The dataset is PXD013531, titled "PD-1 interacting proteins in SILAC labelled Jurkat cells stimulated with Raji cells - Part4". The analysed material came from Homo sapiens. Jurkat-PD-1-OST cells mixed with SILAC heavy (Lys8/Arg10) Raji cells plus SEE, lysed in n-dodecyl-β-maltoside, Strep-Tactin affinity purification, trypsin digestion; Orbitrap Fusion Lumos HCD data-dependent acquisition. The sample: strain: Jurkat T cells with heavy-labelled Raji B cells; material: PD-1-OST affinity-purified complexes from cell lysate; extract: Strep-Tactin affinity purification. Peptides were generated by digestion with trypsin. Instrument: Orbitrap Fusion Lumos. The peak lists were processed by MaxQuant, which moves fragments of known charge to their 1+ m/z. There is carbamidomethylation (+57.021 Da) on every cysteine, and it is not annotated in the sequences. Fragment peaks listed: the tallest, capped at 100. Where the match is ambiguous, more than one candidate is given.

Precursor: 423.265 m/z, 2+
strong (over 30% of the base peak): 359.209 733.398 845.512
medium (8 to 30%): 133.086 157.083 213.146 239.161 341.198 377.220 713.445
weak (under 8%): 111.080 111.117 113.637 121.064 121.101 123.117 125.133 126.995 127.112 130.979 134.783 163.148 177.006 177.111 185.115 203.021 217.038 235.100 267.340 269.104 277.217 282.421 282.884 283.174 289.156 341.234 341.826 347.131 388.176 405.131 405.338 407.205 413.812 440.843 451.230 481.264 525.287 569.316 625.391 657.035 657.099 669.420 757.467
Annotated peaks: no assignments
Putative IDs: unknown
Precursor neutral mass: 844.515 Da